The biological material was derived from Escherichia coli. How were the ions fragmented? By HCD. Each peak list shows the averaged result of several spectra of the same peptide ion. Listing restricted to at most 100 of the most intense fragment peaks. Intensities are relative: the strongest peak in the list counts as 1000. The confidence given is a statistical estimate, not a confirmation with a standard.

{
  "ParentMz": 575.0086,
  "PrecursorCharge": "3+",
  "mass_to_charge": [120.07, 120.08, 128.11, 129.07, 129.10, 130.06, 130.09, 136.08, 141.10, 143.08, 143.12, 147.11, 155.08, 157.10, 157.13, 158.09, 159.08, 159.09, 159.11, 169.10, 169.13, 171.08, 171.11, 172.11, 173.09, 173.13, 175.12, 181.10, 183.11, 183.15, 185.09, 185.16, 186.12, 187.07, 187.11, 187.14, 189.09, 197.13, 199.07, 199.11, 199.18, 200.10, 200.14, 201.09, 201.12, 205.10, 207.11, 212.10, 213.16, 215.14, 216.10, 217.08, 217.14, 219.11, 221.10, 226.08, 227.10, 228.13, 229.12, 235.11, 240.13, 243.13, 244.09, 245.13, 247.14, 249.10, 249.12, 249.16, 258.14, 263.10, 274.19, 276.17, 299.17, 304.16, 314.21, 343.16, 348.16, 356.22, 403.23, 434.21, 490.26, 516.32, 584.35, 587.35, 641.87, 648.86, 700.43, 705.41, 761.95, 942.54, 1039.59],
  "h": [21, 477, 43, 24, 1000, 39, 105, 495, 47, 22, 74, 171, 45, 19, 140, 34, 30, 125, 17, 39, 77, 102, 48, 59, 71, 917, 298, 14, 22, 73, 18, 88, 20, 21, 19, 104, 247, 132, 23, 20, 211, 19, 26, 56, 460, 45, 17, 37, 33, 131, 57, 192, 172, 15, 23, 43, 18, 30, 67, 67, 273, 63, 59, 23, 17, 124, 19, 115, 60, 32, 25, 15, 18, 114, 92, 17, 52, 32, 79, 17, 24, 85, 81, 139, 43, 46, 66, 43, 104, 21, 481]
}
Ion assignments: 175.12 -> y1 +R, 304.16 -> y2 +E, 403.23 -> y3 +V, 516.32 -> y4 +I, 587.35 -> y5 +A, 700.43 -> y6 +L, 942.54 -> y8 +NQ, 1039.59 -> y9 +P, 584.35 -> y10^2 +K, 648.86 -> y11^2 +E, 705.41 -> y12^2 +I, 761.95 -> y13^2 +L, 201.12 -> b2 +SI, 314.21 -> b3 +L, 158.09 -> y1-NH3, 183.11 -> b2-H2O, 173.13 -> a2, 356.22 -> int LIE
Possible sequences:
  SILIEKPNQLAIVER (very strong, 99%)
Bonds covered: 12 of 14
Protein match: Starvation-sensing protein RspB (rspB, P38105)
Residues: 3-17
Protein's organism: Escherichia coli